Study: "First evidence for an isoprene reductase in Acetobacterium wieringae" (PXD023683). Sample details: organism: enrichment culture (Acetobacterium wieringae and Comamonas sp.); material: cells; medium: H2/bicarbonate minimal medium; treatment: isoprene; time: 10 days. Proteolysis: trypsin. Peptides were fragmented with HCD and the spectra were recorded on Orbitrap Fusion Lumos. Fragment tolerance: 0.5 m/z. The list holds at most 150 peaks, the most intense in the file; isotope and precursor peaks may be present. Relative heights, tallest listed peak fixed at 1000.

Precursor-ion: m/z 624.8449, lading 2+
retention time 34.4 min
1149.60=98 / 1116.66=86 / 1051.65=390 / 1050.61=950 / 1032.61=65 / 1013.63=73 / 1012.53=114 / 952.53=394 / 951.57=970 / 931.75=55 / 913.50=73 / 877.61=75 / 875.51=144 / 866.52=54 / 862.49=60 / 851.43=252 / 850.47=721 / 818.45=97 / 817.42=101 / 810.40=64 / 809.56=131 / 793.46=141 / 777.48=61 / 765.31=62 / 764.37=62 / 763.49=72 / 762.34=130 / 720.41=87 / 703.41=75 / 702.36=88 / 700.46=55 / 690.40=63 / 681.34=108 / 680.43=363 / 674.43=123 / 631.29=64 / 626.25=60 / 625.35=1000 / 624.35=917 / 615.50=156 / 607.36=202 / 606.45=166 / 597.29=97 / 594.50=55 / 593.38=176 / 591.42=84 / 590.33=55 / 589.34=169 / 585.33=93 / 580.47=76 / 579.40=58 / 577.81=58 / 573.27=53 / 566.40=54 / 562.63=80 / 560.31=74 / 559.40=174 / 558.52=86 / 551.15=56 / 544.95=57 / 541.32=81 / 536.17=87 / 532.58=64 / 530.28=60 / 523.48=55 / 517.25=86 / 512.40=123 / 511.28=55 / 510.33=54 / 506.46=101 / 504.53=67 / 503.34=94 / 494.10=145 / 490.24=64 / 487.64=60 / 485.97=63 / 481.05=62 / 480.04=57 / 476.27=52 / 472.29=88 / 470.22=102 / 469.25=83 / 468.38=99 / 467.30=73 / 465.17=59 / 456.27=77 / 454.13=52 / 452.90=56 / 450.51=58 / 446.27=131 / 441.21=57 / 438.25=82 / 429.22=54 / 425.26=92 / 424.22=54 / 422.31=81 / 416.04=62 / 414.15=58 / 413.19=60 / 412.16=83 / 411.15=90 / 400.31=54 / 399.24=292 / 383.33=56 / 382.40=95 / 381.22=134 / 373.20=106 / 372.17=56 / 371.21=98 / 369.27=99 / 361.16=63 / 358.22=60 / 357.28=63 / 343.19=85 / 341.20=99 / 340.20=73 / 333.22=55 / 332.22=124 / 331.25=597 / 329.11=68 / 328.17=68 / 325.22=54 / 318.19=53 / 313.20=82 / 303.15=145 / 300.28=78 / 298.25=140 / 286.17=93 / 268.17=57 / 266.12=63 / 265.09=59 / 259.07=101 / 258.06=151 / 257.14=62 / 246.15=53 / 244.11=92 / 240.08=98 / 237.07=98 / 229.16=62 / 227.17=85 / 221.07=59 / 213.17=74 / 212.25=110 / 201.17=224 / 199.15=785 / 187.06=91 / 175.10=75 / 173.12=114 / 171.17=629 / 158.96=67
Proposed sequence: VVVTGISFDPSK [secure]
Modifications: none | Elemental formula: C57H93N13O18 | Explained intensity: 39% | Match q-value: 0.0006 | Order not fixed by the main ion series: P10-K12
Fragment assignments:
a2: 171.17
b2: 199.15
b3: 298.25
y3-H2O: 313.20
y3: 331.25
a4: 371.21
b4-H2O: 381.22
b4: 399.24
b4 isotope: 400.31
y4-NH3: 429.22
b5-H2O: 438.25
y4: 446.27
b5: 456.27
y5: 593.38
y5 isotope: 594.50
y6: 680.43
y6 isotope: 681.34
y7: 793.46
y8: 850.47
y8 isotope: 851.43
y9: 951.57
y9 isotope: 952.53
y10-H2O: 1032.61
y10: 1050.61
y10 isotope: 1051.65
y11: 1149.60